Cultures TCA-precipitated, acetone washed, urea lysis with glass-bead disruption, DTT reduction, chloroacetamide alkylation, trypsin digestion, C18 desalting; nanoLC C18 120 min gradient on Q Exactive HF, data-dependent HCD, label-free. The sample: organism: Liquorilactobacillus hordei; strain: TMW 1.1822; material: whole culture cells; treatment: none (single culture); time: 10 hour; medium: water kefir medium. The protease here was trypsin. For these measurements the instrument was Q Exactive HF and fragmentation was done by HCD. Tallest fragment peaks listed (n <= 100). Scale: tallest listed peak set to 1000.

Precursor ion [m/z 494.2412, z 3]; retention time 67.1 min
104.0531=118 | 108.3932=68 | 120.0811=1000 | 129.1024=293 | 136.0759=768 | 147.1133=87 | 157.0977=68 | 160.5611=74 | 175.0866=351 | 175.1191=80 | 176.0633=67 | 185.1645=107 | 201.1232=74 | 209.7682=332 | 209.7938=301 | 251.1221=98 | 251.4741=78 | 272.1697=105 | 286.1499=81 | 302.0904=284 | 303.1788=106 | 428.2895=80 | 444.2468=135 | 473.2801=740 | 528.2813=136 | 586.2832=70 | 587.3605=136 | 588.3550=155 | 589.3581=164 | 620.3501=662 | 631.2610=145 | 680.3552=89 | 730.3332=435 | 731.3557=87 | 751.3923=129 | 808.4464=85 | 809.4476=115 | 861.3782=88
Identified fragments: 104.0531 -> imm(M); 120.0811 -> imm(F); 175.1191 -> y1; 286.1499 -> y2-NH3; 303.1788 -> y2; 473.2801 -> y4; 620.3501 -> y5; 631.2610 -> b5; 730.3332 -> b6; 751.3923 -> y6; 861.3782 -> b7
Rank 1: KEDEEVMFGLQR (secure, 99%)
Elemental formula: C63H101N17O22S; Precursor error: -0.7 ppm; Backbone bonds with an ion: 6 of 11; Source protein: Endoribonuclease YbeY (ybeY, A0A3Q8CKC5); Residues: 138-149; Protein's organism: Liquorilactobacillus hordei; Precursor neutral mass: 1479.702 Da; Stretches of unproven order: K1-E5, G9-L10